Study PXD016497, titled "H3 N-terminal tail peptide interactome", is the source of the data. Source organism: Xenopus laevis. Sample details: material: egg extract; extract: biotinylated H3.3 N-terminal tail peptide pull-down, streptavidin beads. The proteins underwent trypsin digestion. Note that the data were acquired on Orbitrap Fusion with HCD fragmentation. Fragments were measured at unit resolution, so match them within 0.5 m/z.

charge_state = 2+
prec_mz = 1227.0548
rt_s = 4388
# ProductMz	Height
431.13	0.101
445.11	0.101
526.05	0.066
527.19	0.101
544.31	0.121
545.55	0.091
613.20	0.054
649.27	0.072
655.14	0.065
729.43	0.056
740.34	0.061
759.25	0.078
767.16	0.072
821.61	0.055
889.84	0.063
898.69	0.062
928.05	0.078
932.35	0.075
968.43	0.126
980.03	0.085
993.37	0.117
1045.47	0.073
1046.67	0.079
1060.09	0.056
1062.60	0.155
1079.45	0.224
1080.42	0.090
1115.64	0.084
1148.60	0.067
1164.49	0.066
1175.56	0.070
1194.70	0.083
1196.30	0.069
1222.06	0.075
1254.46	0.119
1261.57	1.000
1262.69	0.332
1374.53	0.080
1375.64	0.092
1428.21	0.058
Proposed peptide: SGNADVYENEIPGGQYTNLHFQ (very likely)
Error: +0.8 ppm
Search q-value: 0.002
Peptide ends: one end was not made by the enzyme
Order not shown by the fragments: S1-D5, V6-E10, G13-Y16, T17-L19, H20-Q22
Fragment annotation:
431.13  y3
759.25  y6
1164.49  y10
1261.57  y11
1374.53  y12
445.11  b5
1079.45  b10
932.35  b9-H2O
1175.56  b11-NH3
1375.64  a14
527.19  b6-NH3 or y4-NH3
544.31  y4 or b6
1062.60  y18++ or b10-NH3
1080.42  b10 M+1
1262.69  y11 M+1